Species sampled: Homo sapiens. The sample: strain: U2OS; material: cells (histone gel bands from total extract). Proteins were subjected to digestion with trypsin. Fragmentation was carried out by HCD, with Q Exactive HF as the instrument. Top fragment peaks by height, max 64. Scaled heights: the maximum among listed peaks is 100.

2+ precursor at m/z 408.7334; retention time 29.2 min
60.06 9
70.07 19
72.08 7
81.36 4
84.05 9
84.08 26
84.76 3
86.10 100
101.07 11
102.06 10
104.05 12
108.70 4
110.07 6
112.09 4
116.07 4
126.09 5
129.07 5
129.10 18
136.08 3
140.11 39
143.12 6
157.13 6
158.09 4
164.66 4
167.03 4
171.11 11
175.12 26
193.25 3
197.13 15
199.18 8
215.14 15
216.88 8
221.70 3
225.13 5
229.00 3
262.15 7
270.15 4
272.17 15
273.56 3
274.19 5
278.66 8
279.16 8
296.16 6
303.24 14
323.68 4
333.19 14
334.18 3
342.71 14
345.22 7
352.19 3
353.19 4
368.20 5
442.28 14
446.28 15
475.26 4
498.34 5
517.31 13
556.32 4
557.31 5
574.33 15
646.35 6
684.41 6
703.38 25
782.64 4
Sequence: LEQLASR [highly likely]
Modifications: none
Theoretical neutral mass: 815.4501 Da
Precursor error: +2.6 ppm
Share of listed intensity explained: 44%
Observed mass: 815.452 Da
Annotated peaks: [(175.12, "y1"), (262.15, "y2"), (333.19, "y3"), (446.28, "y4"), (574.33, "y5"), (703.38, "y6"), (352.19, "y6²⁺"), (158.09, "y1-NH3"), (556.32, "y5-H2O"), (557.31, "y5-NH3"), (278.66, "y5-H2O²⁺"), (279.16, "y5-NH3²⁺"), (225.13, "b2-H2O"), (353.19, "b3-H2O"), (215.14, "a2"), (84.05, "imm. E-H2O"), (86.10, "imm. L/I"), (101.07, "imm. Q"), (102.06, "imm. E"), (112.09, "imm. R-NH3")]